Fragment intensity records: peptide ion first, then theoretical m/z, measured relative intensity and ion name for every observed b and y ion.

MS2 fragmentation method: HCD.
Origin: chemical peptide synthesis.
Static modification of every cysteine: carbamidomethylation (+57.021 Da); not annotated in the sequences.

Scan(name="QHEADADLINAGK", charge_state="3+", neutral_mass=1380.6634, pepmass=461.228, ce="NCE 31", mzs=np.array([147.113, 204.134, 251.653, 266.125, 275.171, 291.119, 308.195, 326.638, 384.151, 389.214, 395.167, 466.204, 502.298, 581.231, 615.382, 652.269, 730.409, 767.295, 880.380]), intensities=np.array([22, 31, 3, 10, 36, 6, 6, 5, 6, 94, 11, 8, 100, 16, 31, 14, 14, 35, 18]), ion=["y(1)", "y(2)", "y(5)++", "b(2)", "y(3)", "b(5)++", "y(6)++", "b(6)++", "b(7)++", "y(4)", "b(3)", "b(4)", "y(5)", "b(5)", "y(6)", "b(6)", "y(7)", "b(7)", "b(8)"])

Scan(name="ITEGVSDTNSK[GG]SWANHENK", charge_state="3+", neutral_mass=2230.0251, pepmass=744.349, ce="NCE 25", mzs=np.array([147.113, 215.139, 261.156, 390.198, 401.203, 500.271, 527.257, 641.300, 667.315, 712.337, 714.834, 765.358, 822.872, 866.388, 898.417, 915.922, 917.421, 944.433, 985.449, 1008.954, 1059.478]), intensities=np.array([5, 62, 13, 7, 11, 7, 5, 11, 35, 17, 5, 15, 14, 100, 8, 22, 6, 66, 13, 93, 58]), ion=["y(1)", "b(2)", "y(2)", "y(3)", "b(4)", "b(5)", "y(4)", "y(5)", "b(12)++", "y(6)", "y(11)++", "y(12)++", "y(13)++", "y(14)++", "y(7)", "y(15)++", "b(9)", "y(16)++", "y(8)", "y(17)++", "y(18)++"])

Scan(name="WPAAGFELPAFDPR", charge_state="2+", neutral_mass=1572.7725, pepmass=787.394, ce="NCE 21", mzs=np.array([272.172, 284.139, 355.176, 387.199, 426.214, 630.303, 694.354, 702.357, 759.346, 815.441, 872.430, 944.484, 1091.552, 1148.573, 1219.611, 1290.648, 1302.615]), intensities=np.array([100, 2, 3, 1, 3, 2, 7, 10, 4, 4, 8, 3, 2, 4, 3, 3, 48]), ion=["y(2)", "b(2)", "b(3)", "y(3)", "b(4)", "b(6)", "y(13)++", "y(6)", "b(7)", "y(7)", "b(8)", "y(8)", "y(9)", "y(10)", "y(11)", "y(12)", "b(12)"])

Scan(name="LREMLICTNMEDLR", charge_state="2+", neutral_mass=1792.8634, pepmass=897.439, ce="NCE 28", mzs=np.array([175.119, 270.192, 288.203, 399.235, 403.230, 530.276, 643.360, 663.313, 753.841, 756.444, 878.404, 1038.434, 1131.565, 1151.518, 1264.602, 1391.648, 1395.643, 1506.675, 1524.686]), intensities=np.array([11, 2, 100, 2, 6, 2, 2, 2, 1, 5, 2, 7, 2, 5, 4, 5, 2, 76, 5]), ion=["y(1)", "b(2)", "y(2)", "b(3)", "y(3)", "b(4)", "b(5)", "y(5)", "b(12)++", "b(6)", "y(7)", "y(8)", "b(9)", "y(9)", "y(10)", "b(11)", "y(11)", "b(12)", "y(12)"])

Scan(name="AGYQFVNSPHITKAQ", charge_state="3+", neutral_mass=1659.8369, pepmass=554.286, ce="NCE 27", mzs=np.array([129.066, 147.076, 218.114, 292.129, 346.208, 349.203, 397.730, 420.188, 441.246, 447.256, 498.267, 547.801, 560.340, 567.256, 621.336, 685.365, 697.399, 757.891, 766.896, 794.452, 795.407, 881.484, 995.527, 1094.595]), intensities=np.array([5, 12, 6, 29, 3, 4, 7, 8, 8, 8, 23, 35, 3, 4, 100, 26, 2, 1, 5, 8, 8, 3, 4, 2]), ion=["b(2)", "y(1)", "y(2)", "b(3)", "y(3)", "y(6)++", "y(7)++", "b(4)", "y(8)++", "y(4)", "y(9)++", "y(10)++", "y(5)", "b(5)", "y(11)++", "y(12)++", "y(6)", "b(14)++", "y(13)++", "y(7)", "y(14)++", "y(8)", "y(9)", "y(10)"])

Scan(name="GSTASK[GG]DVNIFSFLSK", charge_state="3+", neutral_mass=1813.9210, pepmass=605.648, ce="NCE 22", mzs=np.array([145.061, 147.113, 234.145, 317.146, 364.703, 421.245, 478.266, 487.731, 544.273, 581.329, 646.315, 706.383, 728.398, 749.899, 761.342, 785.417, 835.941, 841.482, 860.411, 955.525, 974.454, 1087.538]), intensities=np.array([4, 5, 4, 3, 5, 4, 6, 9, 17, 26, 4, 8, 100, 42, 7, 25, 17, 17, 8, 15, 23, 5]), ion=["b(2)", "y(1)", "y(2)", "b(4)", "y(6)++", "y(7)++", "y(8)++", "b(9)++", "b(10)++", "y(5)", "b(6)", "y(11)++", "y(6)", "y(12)++", "b(7)", "y(13)++", "y(14)++", "y(7)", "b(8)", "y(8)", "b(9)", "b(10)"])